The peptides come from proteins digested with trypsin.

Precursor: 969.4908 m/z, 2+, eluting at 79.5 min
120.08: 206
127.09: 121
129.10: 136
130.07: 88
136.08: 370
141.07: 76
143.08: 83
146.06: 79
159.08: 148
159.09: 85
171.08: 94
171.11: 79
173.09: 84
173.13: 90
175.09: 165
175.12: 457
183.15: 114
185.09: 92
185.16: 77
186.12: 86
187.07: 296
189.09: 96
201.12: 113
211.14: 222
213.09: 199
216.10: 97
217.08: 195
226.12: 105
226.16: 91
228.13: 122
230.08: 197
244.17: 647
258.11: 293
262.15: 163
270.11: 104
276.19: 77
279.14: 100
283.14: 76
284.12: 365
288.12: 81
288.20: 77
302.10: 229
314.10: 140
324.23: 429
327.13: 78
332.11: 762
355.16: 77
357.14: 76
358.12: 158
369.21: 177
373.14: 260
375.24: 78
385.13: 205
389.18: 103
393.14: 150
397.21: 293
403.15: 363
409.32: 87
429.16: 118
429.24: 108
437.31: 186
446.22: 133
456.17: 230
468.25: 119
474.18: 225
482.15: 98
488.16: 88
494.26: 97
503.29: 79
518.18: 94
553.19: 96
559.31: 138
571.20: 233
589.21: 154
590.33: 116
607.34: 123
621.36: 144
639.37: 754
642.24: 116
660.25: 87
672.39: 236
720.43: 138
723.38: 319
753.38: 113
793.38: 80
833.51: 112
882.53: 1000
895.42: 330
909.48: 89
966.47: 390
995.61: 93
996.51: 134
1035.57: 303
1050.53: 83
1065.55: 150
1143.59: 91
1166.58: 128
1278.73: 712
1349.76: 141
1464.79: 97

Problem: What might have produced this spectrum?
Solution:
- TDDAADAPDAIPILLSDPK | 99%

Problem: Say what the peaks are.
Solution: 244.17 -> y2; 446.22 -> y4; 559.31 -> y5; 672.39 -> y6; 882.53 -> y8; 995.61 -> y9; 1278.73 -> y12; 1349.76 -> y13; 1464.79 -> y14; 217.08 -> b2; 332.11 -> b3; 403.15 -> b4; 474.18 -> b5; 589.21 -> b6; 660.25 -> b7; 129.10 -> y1-H2O; 226.16 -> y2-H2O; 314.10 -> b3-H2O; 385.13 -> b4-H2O; 456.17 -> b5-H2O; 571.20 -> b6-H2O; 642.24 -> b7-H2O; 189.09 -> a2; 258.11 -> int DAA; 284.12 -> int DAP; 302.10 -> int DDA; 324.23 -> int IPI; 355.16 -> int ADAP; 373.14 -> int DDAA; 397.21 -> int PDAI; 429.24 -> int LLSD; 437.31 -> int IPIL; 494.26 -> int PDAIP; 607.34 -> int PDAIPI; 639.37 -> int PILLSD

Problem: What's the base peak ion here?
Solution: Assignment for m/z 882.53: y8, i.e. the last 8 residues (PILLSDPK), charge 1+.

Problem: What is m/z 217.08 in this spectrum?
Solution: The peak at m/z 217.08 is b2: the first 2 residues (TD), charge 1+.

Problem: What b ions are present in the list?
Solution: b2, b3, b4, b5, b6 and b7.

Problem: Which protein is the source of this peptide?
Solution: glutamine--fructose-6-phosphate transaminase (isomerizing) (PTSG_04045, F2U7M1, Salpingoeca rosetta), residues 90 to 108.